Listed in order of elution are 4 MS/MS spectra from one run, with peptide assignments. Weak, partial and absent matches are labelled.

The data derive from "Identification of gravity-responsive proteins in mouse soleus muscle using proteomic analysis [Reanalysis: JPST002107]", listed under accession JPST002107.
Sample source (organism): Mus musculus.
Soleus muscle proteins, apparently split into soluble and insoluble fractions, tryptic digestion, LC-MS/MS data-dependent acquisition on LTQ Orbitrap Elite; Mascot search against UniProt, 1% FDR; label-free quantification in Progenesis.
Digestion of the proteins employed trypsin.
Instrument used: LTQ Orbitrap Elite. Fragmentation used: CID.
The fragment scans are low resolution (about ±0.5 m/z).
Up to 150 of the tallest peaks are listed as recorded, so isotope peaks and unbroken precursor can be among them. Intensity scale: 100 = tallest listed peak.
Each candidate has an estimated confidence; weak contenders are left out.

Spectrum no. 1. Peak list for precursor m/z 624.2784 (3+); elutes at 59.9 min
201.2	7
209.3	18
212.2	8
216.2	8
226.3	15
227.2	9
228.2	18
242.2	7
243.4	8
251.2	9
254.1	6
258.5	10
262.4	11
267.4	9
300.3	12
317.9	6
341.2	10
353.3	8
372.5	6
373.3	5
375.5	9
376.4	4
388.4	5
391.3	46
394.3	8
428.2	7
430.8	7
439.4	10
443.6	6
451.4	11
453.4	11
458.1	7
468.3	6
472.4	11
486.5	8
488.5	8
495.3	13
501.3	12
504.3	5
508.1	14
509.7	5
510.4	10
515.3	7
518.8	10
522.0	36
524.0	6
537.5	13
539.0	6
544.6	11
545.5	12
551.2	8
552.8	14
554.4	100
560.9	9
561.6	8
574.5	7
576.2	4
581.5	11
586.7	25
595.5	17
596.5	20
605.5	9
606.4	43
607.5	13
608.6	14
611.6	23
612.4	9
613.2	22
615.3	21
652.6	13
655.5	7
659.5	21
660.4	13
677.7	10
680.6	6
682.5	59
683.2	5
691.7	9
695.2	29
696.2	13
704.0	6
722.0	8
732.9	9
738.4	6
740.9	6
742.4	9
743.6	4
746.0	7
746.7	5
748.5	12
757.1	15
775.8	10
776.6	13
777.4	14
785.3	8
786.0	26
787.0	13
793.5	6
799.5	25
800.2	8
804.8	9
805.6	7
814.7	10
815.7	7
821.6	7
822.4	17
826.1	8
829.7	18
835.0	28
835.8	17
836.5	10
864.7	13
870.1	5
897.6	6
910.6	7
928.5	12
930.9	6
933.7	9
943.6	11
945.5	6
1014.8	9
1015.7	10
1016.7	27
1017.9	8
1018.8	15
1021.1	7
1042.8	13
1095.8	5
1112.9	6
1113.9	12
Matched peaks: y2 = 262.4 | y3 = 391.3 | y4 = 554.4 | y5 = 682.5 | y7 = 943.6 | y7²⁺ = 472.4 | y11²⁺ = 742.4 | y12²⁺ = 835.0 | b3 = 388.4 | b6 = 799.5 | b7 = 928.5 | b8²⁺ = 522.0 | b10²⁺ = 659.5 | b11²⁺ = 740.9 | b9²⁺ or y13³⁺ = 595.5
Candidates: {"SDK[+57.0215]YTFENFQYESR": 0.55, "[+57.0215]-SDKYTFENFQYESR": 0.10}
Localization is not certain.

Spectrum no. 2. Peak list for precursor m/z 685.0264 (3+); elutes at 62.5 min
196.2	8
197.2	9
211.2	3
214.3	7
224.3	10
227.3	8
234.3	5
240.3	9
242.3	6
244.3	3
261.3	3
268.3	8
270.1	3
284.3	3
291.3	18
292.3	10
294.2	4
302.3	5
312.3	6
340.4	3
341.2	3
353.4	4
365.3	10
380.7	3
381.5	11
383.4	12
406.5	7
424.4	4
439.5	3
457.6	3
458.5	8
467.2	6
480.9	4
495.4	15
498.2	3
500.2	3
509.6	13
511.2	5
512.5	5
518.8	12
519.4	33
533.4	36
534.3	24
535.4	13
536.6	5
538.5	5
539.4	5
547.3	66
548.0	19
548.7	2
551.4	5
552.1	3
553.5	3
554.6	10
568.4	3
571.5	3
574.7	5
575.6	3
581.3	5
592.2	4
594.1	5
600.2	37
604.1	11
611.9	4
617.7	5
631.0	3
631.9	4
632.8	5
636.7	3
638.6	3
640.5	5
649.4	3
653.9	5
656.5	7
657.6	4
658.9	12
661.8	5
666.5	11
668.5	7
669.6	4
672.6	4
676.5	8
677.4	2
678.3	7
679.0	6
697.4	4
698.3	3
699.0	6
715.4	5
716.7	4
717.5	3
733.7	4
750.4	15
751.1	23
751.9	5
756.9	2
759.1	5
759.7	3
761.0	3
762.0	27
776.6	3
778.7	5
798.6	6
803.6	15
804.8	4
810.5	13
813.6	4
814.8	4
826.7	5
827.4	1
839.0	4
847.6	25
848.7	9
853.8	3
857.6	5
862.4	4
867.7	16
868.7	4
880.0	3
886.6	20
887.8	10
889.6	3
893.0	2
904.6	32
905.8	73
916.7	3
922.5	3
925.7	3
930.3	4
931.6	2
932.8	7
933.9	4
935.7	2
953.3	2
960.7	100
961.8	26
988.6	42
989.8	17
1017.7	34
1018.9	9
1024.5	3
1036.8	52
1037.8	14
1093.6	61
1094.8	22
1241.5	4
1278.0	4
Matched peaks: y2 = 234.3 | y4 = 519.4 | y6 = 810.5 | y7 = 867.7 | y9 = 1093.6 | y9²⁺ = 547.3 | y10²⁺ = 604.1 | b3²⁺ = 196.2 | b7 = 776.6 | b8 = 847.6 | b9 = 960.7 | b8 iso1 = 848.7 | y7 iso1 = 868.7 | b9 iso1 = 961.8 | y9 iso1 = 1094.8
Candidates: {"YKVLNASAIPEGQYID[+57.0215]SK": 0.35, "YKVLNASAIPEGQYIDSK[+57.0215]": 0.25}
Localization is not certain.

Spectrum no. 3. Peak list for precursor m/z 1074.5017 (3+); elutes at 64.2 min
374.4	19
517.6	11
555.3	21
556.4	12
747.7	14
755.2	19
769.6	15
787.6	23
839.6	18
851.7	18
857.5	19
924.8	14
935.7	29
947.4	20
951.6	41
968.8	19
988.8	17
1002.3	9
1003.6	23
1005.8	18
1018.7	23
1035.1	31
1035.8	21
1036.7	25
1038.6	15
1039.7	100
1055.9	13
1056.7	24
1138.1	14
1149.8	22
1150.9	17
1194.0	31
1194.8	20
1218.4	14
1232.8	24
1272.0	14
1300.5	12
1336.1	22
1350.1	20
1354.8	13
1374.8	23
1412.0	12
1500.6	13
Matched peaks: y3 = 374.4 | y8 = 947.4 | y10 = 1149.8 | y18²⁺ = 1005.8 | b12 = 1374.8 | b19²⁺ = 1036.7 | y7-H2O or b8-H2O = 769.6 | y7 or b8 = 787.6 | y10 iso1 = 1150.9
Candidates: {"VDKGDSGQYTC[+57.0215]YAVNEVGKDSC[+57.0215]TAQLNIK picked at isotope +1": 0.25, "VDKGDSGQYTC[+57.0215]YAVN[+0.9840]EVGKDSC[+57.0215]TAQLNIK": 0.15, "VDKGDSGQYTC[+57.0215]YAVNEVGKDSC[+57.0215]TAQLN[+0.9840]IK": 0.15, "VDKGDSGQYTC[+57.0215]YAVNEVGKDSC[+57.0215]TAQ[+0.9840]LNIK": 0.05}

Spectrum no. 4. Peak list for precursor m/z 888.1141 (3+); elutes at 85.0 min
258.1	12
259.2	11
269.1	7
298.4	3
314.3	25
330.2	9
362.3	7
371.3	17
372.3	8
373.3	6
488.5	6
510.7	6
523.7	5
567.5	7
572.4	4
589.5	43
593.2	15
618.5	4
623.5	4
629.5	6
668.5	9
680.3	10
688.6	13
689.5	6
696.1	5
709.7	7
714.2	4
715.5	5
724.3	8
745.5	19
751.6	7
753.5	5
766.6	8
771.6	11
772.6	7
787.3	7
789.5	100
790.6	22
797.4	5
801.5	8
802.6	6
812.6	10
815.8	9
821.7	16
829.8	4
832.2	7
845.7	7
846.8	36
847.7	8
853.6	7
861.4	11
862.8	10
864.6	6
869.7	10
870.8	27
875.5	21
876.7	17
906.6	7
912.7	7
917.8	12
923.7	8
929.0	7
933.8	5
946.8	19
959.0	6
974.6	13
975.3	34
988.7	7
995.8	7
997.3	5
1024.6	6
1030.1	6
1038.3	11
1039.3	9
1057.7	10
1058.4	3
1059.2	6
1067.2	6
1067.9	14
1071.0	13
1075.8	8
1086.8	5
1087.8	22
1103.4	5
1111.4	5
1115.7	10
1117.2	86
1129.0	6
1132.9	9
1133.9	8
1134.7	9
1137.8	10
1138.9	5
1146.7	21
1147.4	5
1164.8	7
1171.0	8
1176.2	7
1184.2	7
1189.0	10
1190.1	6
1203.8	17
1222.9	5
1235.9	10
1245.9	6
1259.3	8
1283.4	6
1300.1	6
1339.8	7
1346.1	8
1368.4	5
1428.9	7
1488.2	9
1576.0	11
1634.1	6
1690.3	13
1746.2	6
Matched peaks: y4 = 488.5 | y5 = 589.5 | y6 = 688.6 | y7 = 789.5 | y9 = 1087.8 | y11 = 1346.1 | y18²⁺ = 1067.2 | y21³⁺ = 821.7 | b3 = 314.3 | b7 = 715.5 | b8 = 875.5 | b9 = 946.8 | b10 = 1075.8 | b14 = 1576.0 | y7-H2O = 771.6 | b10-H2O = 1057.7 | y8 or y16²⁺ = 974.6 | y6 iso1 = 689.5 | y7 iso1 = 790.6
Candidates: {"AELSEGKC[+57.0215]AELEEELK[+57.0215]TVTNNLK": 0.35, "[+57.0215]-AELSEGKC[+57.0215]AELEEELKTVTNNLK": 0.15, "AELSEGKC[+57.0215]AELEEE[+57.0215]LKTVTNNLK": 0.05, "AELSEGKC[+57.0215]AELEE[+57.0215]ELKTVTNNLK": 0.05}
Localization is not certain.